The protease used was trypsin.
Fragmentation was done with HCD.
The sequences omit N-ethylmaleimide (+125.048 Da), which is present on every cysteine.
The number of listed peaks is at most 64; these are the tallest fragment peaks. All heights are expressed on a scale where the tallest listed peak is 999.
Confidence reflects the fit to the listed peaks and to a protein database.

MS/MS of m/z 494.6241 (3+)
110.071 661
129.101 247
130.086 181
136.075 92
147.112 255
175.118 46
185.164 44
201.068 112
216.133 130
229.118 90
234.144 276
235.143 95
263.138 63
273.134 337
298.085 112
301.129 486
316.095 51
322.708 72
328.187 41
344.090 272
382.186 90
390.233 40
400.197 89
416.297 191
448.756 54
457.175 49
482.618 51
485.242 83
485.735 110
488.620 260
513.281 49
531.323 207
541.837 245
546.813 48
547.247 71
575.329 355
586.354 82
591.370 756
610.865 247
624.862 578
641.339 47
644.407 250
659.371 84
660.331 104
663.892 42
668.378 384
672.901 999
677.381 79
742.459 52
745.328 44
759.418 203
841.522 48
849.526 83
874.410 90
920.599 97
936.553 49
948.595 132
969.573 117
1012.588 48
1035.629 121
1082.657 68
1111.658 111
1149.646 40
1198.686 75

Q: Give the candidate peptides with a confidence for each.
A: HYVIQVRPVGVSK
Match confidence: 99%

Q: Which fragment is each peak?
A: 110.071 = imm(H), 129.101 = y1-H2O, 130.086 = y1-NH3, 136.075 = imm(Y), 147.112 = y1, 216.133 = y2-H2O, 234.144 = y2, 235.143 = int(YV-CO), 263.138 = int(YV), 273.134 = a2, 301.129 = b2, 382.186 = b3-H2O, 390.233 = y4, 400.197 = b3, 448.756 = b7^2+, 488.620 = parent-H2O^3+, 513.281 = b4, 541.837 = y10^2+, 546.813 = b9^2+, 575.329 = b10^2+, 586.354 = y6, 591.370 = y11^2+, 624.862 = b11^2+, 641.339 = b5, 659.371 = b12-H2O^2+, 663.892 = y12-H2O^2+, 668.378 = b12^2+, 672.901 = y12^2+, 742.459 = y7, 841.522 = y8, 969.573 = y9, 1082.657 = y10, 1149.646 = b10

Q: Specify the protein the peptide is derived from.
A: rRNA binding protein (Rt10032_c17g5921, A0A511KQV4, Rhodotorula toruloides), residues 228 to 240 (not unique: other genes encoding it, 2).